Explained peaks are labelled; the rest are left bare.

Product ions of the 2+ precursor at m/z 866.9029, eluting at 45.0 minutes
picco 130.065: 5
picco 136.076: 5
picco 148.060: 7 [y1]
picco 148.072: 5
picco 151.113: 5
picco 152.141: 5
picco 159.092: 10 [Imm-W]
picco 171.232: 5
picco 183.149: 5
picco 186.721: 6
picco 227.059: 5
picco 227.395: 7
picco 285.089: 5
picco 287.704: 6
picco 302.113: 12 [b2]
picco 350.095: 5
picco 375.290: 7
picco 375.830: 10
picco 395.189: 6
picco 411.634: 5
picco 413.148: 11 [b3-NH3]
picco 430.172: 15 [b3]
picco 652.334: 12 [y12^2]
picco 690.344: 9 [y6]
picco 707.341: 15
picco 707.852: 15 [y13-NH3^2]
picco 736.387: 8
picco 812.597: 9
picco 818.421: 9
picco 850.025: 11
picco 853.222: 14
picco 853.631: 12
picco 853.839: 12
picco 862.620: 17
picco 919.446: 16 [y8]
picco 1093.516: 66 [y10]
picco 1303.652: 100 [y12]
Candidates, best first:
- WDQPISSTQESGRLE: 90%
Error: -8.7 ppm | Share of listed intensity explained: 57% | Precursor neutral mass: 1731.791 Da

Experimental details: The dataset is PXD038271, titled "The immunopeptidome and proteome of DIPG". Sample species: Homo sapiens. Sample details: strain: SU-DIPG35; material: cultured cells; health: diffuse intrinsic pontine glioma; medium: tumor stem medium; extract: HLA-A2 peptide pull-down (BB7.2); method: Q Exactive Plus, nanoLC-MS/MS DDA. The peptides went into the measurement without being digested by a protease.